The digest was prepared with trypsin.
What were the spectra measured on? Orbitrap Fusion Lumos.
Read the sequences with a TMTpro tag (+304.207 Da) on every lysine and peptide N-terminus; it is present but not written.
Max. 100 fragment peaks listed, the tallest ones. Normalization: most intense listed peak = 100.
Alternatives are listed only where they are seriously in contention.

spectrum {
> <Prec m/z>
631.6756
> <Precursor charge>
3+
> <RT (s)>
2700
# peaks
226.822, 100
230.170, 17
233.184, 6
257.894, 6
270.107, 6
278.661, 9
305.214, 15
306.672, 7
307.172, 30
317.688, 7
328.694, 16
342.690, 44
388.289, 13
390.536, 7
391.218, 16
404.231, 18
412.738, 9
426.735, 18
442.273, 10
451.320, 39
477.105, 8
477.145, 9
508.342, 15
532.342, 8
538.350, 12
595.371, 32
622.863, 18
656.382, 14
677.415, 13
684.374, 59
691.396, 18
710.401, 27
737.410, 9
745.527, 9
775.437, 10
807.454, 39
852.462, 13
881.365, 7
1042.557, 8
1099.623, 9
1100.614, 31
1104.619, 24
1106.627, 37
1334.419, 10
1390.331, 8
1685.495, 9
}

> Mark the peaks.
451.320,y1 +K
538.350,y2 +S
595.371,y3 +G
710.401,y4 +D
807.454,y5 +P
404.231,y5^2+
442.273,b1 +H
278.661,b2^2+ +N
307.172,b3^2+ +G
684.374,b4 +A
342.690,b4^2+
391.218,b5^2+ +P
852.462,b6 +A
426.735,b6^2+
656.382,a4
270.107,internal PDG
305.214,tag ion

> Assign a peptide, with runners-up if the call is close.
* HNGAPAFSPDGSK [confident, 99%]

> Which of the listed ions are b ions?
b1, b2, b3, b4, b5 and b6.

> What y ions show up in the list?
y1, y2, y3, y4 and y5.

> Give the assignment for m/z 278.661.
For m/z 278.661, the assignment is b2^2+: the first 2 residues (HN), charge 2+.

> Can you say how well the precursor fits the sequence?
The m/z should be 631.6752 in theory, so the error is +0.6 ppm.